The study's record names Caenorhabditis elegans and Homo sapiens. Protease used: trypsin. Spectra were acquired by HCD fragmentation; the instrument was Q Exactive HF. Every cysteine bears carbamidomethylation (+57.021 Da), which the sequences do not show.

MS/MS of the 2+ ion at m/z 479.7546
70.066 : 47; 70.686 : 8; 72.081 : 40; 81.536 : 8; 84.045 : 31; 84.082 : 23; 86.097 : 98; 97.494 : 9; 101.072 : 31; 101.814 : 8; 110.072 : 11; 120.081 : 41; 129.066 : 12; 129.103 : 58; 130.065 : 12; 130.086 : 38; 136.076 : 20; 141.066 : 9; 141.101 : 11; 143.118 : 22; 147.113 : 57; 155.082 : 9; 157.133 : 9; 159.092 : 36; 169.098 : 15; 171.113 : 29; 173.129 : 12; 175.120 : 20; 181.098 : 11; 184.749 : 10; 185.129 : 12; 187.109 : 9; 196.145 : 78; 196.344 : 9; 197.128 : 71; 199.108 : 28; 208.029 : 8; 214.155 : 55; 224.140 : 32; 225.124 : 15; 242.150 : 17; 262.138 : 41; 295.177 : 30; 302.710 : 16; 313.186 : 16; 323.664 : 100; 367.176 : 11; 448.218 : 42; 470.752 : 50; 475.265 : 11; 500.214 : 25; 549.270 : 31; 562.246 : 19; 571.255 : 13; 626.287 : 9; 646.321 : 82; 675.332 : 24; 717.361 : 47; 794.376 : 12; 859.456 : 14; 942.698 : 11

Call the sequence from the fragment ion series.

Precursor record: m/z 479.7546 | charge 2+ | neutral mass 957.495 Da.

y ladder as read from the C-terminus, with water plus a proton (19.018) as the base:
y1 147.113: +128.095 = K
y2 262.138: +115.025 = D
y3 448.218: +186.080 = W
y4 549.270: +101.052 = T
y5 646.321: +97.051 = P
y6 717.361: +71.040 = A
From the last y ion up to MH+: 241.14 = possibly L/I + Q

b series, read from the N-terminus, starting from a proton (1.007):
b2 242.150: +241.143 = possibly L/I + Q
b3 313.186: +71.036 = A

The steps fix (241.143 Da)APTWDK, where a mass stands for residues that they leave open.

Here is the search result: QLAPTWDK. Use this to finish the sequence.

QL accounts for the 241.143 gap (calc. 241.143).
Total: 957.492 Da calculated, 957.495 Da from the precursor.

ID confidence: very strong
Identified fragments: {"Imm-P": 70.066, "Imm-Q-17": 84.045, "Imm-K-17": 84.082, "Imm-L/I": 86.097, "a1": 101.072, "y1-18": 129.103, "y1-17": 130.086, "int AP-28": 141.101, "y1": 147.113, "int LA-28": 157.133, "Imm-W": 159.092, "int AP": 169.098, "int PT-28": 171.113, "int PT-18": 181.098, "int LA": 185.129, "int PT": 199.108, "a2": 214.155, "b2-18": 224.140, "b2-17": 225.124, "b2": 242.150, "y2": 262.138, "b3-18": 295.177, "b3": 313.186, "y5^2": 323.664, "y3": 448.218, "precursor-18^2": 470.752, "int PTWD": 500.214, "y4": 549.270, "y5": 646.321, "y6": 717.361, "b7-18": 794.376}